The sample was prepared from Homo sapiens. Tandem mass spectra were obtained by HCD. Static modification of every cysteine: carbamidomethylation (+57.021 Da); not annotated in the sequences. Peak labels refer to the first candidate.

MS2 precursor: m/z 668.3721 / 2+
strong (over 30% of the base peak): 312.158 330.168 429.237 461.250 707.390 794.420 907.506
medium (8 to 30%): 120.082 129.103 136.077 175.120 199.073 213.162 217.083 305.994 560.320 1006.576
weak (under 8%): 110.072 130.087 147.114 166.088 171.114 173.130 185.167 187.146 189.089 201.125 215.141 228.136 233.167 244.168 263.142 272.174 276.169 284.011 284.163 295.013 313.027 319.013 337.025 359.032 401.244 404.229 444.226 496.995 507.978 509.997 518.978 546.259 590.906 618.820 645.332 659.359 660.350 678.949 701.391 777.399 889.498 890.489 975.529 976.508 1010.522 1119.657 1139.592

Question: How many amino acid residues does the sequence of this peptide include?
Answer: Residue count: 12.

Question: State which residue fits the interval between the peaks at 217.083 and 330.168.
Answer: The residue mass of leucine or isoleucine (L/I) is 113.084, which matches the gap of 113.085.

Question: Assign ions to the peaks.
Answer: 120.082 immonium F | 173.130 int(LS-CO) | 175.120 y1 | 185.167 int(LV-CO) | 187.146 int(TL-CO) | 189.089 a2 | 199.073 b2-H2O | 201.125 int(LS) | 213.162 int(LV) | 215.141 int(TL) | 217.083 b2 | 276.169 y2 | 312.158 b3-H2O | 330.168 b3 | 401.244 a4 | 404.229 y3 | 429.237 b4 | 444.226 y4-NH3 | 461.250 y4 | 560.320 y5 | 707.390 y6 | 777.399 y7-NH3 | 794.420 y7 | 889.498 y8-H2O | 907.506 y8 | 1006.576 y9 | 1119.657 y10

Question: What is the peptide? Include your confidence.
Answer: DTLVLSFVGQTR
Match probability: 99%

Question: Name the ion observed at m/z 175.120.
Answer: m/z: 175.120 | Ion: y1 | Description: the last residue (R), charge 1+